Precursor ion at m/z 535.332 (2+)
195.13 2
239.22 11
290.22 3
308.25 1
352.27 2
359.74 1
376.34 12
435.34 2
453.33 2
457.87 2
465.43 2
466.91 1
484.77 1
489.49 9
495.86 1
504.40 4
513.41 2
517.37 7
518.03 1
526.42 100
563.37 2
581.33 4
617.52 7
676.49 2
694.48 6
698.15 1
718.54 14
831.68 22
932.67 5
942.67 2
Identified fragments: y(1) (376.34), y(2) (489.49), y(3) (617.52), y(4) (718.54), y(5) (831.68), y(6) (932.67), b(2) (239.22), b(3) (352.27), b(4) (453.33), b(5) (581.33), b(6) (694.48), b(4)-H2O (435.34), b(5)-H2O (563.37), b(6)-H2O (676.49), p-H2O(2+) (526.42)
Candidates:
1) HTLTQIK[+229.1629], 99%
Mods: a TMT 6/10/11-plex tag on K7
Elemental formula: C45[13C]4H85N12[15N]O13
Matched intensity: 86%
Cleavages seen: 6 of 6
From protein: T-complex protein 1 subunit zeta (CCT6A, P40227)
Organism: Homo sapiens
Precursor neutral mass: 1068.649 Da

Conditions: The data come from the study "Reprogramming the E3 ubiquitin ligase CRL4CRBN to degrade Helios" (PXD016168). The sample was obtained from Homo sapiens. Recorded for this sample: run type: fraction series; strain: Jurkat; material: cells; health: T-cell acute lymphoblastic leukemia cell line; time: 4 hours; tmt channels: vehicle (DMSO) x3, ALV1 1 µM, ALV2 1 µM; fraction: 17. The peptides result from digestion with trypsin. Which instrument and fragmentation? Orbitrap Fusion Lumos and CID. Expect fragment mass errors of up to 0.5 m/z.